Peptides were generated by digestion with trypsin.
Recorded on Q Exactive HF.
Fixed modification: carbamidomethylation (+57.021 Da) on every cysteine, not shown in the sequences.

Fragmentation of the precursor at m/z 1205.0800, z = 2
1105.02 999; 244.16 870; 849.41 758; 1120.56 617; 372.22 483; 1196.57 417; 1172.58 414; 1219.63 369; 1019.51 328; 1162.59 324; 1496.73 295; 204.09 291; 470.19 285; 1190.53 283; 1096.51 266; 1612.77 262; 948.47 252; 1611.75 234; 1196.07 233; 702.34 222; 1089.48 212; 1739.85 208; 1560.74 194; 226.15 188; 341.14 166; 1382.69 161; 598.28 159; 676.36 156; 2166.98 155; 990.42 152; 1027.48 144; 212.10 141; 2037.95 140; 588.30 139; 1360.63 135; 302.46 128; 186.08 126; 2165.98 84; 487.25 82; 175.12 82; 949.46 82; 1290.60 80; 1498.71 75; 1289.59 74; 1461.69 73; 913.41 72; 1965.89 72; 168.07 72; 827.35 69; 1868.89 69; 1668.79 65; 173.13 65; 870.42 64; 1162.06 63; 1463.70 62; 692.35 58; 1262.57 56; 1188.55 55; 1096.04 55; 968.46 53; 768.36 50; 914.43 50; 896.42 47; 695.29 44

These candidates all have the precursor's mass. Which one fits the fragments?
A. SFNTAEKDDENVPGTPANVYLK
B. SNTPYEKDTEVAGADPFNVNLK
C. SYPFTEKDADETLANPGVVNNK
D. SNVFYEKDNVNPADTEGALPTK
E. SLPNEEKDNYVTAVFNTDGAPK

E
Matched b and y ion counts: 0 for A, 0 for B, 1 for C, 1 for D and 24 for E.

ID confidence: 99%
Peaks accounted for: a2 = 173.13 | int(PN) = 212.10 | y2-H2O = 226.15 | y2 = 244.16 | int(PNE) = 341.14 | y4 = 372.22 | int(PNEE) = 470.19 | y5 = 487.25 | y6 = 588.30 | int(PNEEK) = 598.28 | y7 = 702.34 | y8 = 849.41 | y16^2+ = 870.42 | y9 = 948.47 | y10 = 1019.51 | b9 = 1027.48 | y20-NH3^2+ = 1096.51 | y20^2+ = 1105.02 | y11 = 1120.56 | b10 = 1190.53 | parent-H2O^2+ = 1196.07 | parent-NH3^2+ = 1196.57 | y12 = 1219.63 | b11 = 1289.59 | b11 isotope = 1290.60 | y13 = 1382.69 | b13 = 1461.69 | y14 = 1496.73 | b14 = 1560.74 | y15 = 1611.75 | y15 isotope = 1612.77 | y16 = 1739.85 | y17 = 1868.89 | b18 = 2037.95 | b20 = 2165.98 | b20 isotope = 2166.98